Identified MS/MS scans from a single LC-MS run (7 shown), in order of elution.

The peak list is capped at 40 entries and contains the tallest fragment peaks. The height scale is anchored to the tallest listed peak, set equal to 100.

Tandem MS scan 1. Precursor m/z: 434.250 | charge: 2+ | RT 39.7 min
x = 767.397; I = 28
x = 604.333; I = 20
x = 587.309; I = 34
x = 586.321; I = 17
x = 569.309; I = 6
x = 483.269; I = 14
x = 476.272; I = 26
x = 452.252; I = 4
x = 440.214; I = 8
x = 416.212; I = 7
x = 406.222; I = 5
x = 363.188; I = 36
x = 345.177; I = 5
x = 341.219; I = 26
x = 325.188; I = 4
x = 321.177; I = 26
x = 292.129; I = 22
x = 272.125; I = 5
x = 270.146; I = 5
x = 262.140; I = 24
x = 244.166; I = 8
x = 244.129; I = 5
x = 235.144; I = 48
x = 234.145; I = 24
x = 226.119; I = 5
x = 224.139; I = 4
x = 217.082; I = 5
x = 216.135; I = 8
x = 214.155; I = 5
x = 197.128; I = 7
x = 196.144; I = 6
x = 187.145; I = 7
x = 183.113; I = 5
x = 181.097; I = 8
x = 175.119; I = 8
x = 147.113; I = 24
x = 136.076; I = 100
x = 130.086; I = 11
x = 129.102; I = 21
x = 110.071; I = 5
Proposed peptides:
- LNAVEPPK [good, 90%]
Explained peaks: 341.22 y3, 147.11 y1, 129.10 y1-H2O, 130.09 y1-NH3, 244.17 y2, 452.25 y4-H2O
Probable second peptide in the scan: VYQLTDK, charge 2, m/z 433.73; its peaks: 262.14 y2, 363.19 y3, 476.27 y4, 604.33 y5, 767.40 y6

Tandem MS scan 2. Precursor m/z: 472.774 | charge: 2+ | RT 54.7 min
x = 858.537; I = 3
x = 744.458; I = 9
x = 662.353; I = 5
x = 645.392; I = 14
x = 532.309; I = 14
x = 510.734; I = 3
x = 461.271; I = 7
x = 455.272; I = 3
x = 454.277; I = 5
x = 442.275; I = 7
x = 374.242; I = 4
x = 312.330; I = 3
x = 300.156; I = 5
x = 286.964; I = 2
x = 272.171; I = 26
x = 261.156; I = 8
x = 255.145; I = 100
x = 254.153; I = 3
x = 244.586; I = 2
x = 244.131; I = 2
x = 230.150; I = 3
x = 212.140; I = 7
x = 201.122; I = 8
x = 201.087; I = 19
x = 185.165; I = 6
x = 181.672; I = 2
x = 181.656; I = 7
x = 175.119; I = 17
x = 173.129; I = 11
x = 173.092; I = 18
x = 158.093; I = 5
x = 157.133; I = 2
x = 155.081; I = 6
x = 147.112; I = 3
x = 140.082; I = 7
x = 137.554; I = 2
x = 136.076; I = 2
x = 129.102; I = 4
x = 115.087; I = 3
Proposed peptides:
- AEVLASLNK [firm, 99%]
Explained peaks: 201.09 b2, 173.09 a2, 532.31 y5, 645.39 y6, 744.46 y7, 261.16 y2, 461.27 y4, 300.16 b3, 129.10 y1-H2O, 374.24 y3, 147.11 y1, 244.13 y2-NH3

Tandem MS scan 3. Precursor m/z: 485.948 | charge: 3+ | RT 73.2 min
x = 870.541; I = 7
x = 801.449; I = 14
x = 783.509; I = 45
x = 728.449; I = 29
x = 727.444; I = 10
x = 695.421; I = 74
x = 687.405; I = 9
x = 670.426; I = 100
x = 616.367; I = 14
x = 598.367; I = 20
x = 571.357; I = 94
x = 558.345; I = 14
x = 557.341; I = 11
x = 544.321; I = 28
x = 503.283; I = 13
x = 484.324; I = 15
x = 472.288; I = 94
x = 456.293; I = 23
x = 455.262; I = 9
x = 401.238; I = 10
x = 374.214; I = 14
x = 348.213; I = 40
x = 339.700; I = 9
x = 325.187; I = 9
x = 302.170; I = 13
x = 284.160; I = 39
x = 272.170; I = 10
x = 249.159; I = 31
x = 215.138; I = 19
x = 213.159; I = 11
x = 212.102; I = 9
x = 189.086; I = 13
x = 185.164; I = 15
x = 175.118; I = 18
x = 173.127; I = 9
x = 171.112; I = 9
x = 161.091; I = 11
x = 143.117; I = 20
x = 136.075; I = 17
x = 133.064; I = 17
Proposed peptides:
- VAVITGGGSGIGLAAGR [good, 90%]
Explained peaks: 544.32 y6, 143.12 a2, 598.37 b7, 175.12 y1, 801.45 y9, 374.21 y4, 401.24 y9^2, 171.11 b2
Probable second peptide in the scan: TSLVVPSIR, charge 2, m/z 486.30; its peaks: 189.09 b2, 302.17 b3, 472.29 y4, 571.36 y5, 670.43 y6, 783.51 y7, 870.54 y8

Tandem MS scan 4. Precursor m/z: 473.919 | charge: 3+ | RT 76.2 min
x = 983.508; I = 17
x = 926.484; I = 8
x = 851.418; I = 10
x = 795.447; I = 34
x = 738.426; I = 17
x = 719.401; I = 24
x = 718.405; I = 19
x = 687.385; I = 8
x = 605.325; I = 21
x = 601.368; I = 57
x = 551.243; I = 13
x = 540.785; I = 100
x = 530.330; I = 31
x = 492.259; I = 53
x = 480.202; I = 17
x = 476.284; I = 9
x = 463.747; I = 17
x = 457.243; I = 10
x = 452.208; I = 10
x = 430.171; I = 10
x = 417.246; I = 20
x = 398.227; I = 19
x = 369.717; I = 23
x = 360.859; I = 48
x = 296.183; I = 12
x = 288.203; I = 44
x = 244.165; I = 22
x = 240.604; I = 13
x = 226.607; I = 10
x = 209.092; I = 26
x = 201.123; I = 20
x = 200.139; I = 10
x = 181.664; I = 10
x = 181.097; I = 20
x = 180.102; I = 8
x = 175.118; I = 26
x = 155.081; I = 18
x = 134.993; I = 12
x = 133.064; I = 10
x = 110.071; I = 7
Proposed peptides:
- EPIPGMGHAIELR [firm, 99%]
Explained peaks: 540.79 y10^2, 601.37 y5, 492.26 y9^2, 360.86 y10^3, 288.20 y2, 795.45 y7, 530.33 y4, 175.12 y1, 209.09 b2-H2O, 369.72 y6^2, 417.25 y3, 398.23 y7^2, 155.08 int. PG, 463.75 y8^2, 983.51 y9, 480.20 int. PGMGH, 738.43 y6, 551.24 int. PGMGHA, 926.48 y8, 110.07 immonium H

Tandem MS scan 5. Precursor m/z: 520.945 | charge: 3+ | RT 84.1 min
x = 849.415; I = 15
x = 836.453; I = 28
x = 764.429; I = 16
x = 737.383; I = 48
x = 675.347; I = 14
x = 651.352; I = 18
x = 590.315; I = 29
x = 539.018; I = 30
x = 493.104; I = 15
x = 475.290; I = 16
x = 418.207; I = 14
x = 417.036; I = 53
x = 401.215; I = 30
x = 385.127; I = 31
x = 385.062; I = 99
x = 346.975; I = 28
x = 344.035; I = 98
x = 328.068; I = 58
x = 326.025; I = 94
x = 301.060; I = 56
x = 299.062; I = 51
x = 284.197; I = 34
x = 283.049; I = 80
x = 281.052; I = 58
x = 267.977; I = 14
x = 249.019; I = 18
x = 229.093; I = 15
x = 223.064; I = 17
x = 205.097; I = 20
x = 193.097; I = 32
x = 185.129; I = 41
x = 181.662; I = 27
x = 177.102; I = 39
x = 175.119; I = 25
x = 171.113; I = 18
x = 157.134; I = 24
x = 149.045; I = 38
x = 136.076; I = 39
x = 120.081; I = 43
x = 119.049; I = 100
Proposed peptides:
- SDVLVVVSSGSIDGAR [good, 90%]
Explained peaks: 175.12 y1, 849.42 y9, 675.35 y7, 418.21 y4

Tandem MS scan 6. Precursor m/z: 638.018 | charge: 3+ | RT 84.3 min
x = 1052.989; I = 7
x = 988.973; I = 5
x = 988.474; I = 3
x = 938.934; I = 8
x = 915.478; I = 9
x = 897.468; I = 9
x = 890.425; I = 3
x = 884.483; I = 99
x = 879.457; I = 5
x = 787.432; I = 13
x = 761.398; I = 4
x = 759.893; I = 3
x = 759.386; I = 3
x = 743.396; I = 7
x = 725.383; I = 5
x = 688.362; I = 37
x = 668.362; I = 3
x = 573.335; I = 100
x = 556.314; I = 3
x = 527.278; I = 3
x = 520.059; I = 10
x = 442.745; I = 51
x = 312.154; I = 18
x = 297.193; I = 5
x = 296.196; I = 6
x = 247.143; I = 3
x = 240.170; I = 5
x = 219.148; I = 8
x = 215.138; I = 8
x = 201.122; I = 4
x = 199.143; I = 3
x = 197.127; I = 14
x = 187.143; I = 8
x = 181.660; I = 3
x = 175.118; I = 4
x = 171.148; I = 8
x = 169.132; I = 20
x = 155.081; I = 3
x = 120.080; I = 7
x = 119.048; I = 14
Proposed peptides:
- ITVSTTTGPGIPVDPSITR [good, 90%]
Explained peaks: 573.34 y5, 884.48 y8, 442.75 y8^2, 688.36 y6, 312.15 int. PVD, 197.13 b2-H2O, 787.43 y7, 915.48 b10, 897.47 b10-H2O, 187.14 a2, 215.14 b2, 743.40 b8-H2O, 296.20 b3-H2O, 175.12 y1, 201.12 int. TV, 761.40 b8, 155.08 int. GP, 556.31 y5-NH3

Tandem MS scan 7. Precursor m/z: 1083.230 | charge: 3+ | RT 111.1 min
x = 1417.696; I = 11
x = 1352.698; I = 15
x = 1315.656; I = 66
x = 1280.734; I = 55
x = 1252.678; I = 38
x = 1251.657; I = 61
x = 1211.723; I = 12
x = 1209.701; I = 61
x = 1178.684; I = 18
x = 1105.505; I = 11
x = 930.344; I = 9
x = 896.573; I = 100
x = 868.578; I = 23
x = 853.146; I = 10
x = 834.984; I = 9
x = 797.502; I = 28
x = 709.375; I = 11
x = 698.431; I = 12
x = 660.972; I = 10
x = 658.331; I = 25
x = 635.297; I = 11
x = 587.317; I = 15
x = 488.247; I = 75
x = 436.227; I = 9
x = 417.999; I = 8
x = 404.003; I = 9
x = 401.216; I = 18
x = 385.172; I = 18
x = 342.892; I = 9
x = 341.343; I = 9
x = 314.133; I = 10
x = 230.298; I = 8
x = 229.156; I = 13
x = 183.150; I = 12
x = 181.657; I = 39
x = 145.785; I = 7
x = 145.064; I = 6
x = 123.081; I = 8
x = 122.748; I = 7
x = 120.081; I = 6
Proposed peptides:
- LRPALFVVPTDAPGFSYTPIEM(ox)ELVSPER [good, 90%]
Explained peaks: 896.57 b8, 488.25 y4, 1315.66 y11, 1209.70 b11, 1251.66 y11-CH4SO, 1280.73 b12, 797.50 b7, 658.33 y11^2, 868.58 a8, 385.17 int. PTDA, 401.22 y3, 587.32 y5, 1352.70 y12-CH4SO, 698.43 b6, 314.13 int. PTD, 120.08 immonium F

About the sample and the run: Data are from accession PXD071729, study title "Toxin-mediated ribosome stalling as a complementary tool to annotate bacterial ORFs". The sample derives from Mycobacterium tuberculosis H37Rv. Digestion was done with trypsin. Data were collected on Orbitrap Eclipse.